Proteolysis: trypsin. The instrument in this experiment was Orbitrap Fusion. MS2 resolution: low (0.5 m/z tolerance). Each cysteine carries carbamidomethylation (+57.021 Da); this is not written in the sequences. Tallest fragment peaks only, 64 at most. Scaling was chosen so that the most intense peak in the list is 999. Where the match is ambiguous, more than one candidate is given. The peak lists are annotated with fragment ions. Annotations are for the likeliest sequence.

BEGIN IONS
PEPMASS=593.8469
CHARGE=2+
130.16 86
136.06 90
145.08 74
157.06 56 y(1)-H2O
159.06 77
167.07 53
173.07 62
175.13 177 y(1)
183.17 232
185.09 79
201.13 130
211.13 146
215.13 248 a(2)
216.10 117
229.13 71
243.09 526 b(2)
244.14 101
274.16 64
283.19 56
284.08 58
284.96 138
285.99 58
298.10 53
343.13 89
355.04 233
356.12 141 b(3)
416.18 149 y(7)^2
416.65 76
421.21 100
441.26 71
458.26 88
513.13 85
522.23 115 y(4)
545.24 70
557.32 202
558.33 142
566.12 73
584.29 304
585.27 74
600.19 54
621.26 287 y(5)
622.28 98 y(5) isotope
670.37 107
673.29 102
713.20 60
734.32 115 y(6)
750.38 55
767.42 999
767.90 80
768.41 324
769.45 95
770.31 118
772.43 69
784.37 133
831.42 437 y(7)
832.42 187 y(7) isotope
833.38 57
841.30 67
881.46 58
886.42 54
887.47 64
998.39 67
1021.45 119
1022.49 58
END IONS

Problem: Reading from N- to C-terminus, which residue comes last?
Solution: R, that is, arginine.

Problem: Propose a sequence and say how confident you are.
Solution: LEIPIVSLM[+15.9949]R
Assignment confidence: 0.99

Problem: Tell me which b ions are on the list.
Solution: b2 and b3.

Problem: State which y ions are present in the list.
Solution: y1, y4, y5, y6 and y7.

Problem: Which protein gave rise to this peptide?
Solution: Glycosyl transferase (Tery_4455, Q10WD2), residues 293 to 302.